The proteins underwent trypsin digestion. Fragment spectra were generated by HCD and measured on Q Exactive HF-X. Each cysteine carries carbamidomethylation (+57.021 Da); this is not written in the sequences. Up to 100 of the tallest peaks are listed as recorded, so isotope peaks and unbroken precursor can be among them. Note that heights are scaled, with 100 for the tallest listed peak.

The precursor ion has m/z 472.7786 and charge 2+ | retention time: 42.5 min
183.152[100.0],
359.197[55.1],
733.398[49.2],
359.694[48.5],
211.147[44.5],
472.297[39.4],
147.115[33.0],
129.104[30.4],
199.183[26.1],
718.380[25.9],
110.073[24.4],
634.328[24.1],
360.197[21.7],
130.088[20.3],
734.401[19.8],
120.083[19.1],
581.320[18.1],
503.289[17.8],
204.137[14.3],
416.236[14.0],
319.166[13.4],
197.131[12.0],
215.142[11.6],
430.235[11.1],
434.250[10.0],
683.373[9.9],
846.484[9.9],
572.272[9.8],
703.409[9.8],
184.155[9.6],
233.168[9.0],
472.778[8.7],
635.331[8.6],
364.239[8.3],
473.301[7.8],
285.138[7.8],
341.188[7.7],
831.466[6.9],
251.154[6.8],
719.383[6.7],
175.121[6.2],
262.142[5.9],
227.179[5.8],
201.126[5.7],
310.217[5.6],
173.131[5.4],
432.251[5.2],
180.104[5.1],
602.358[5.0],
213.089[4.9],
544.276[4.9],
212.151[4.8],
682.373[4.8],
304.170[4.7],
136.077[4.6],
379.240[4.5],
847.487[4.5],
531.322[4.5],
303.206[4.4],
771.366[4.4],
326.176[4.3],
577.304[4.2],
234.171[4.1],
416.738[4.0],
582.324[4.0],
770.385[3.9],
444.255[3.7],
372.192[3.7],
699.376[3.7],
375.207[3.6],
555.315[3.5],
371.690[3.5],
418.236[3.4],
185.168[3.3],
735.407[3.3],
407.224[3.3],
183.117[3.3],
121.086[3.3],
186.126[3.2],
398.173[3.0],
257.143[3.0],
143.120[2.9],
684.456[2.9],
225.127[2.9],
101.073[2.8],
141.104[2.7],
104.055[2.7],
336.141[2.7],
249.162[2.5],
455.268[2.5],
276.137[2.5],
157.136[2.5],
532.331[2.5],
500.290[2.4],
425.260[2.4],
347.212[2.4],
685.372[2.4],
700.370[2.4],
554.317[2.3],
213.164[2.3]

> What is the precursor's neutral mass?
It comes to 943.543 Da, via (m/z − 1.00728) × 2.

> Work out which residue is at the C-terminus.
It is lysine (K).

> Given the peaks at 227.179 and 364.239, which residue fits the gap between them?
Between the peaks lies a gap of 137.060, matching histidine (H), for which the residue mass is 137.059.

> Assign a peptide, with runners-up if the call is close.
ILHFMGVK
Certainty: 0.99
Runners-up: -

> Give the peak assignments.
imm. M 104.06
imm. H 110.07
imm. F 120.08
imm. F 13C 121.09
y1-18 129.10
y1-17 130.09
y1 147.12
a2 199.18
b2 227.18
y3 303.21
int. FMG 336.14
b6-18^2 341.19
y6^2 359.69
y6^2 13C 360.20
b3 364.24
y7^2 416.24
y7^2 13C 416.74
y4 434.25
precursor^2 472.78
y5 581.32
y5 13C 582.32
b6 699.38
y6 718.38
y6 13C 719.38
y7 831.47

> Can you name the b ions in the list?
b2, b3 and b6.

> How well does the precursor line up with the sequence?
The m/z should be 472.7729 in theory, so the error is +12.0 ppm.

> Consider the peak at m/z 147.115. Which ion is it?
Identity of m/z 147.115: y1 - the last residue (K), charge 1+.

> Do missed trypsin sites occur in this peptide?
Missed cleavages: none.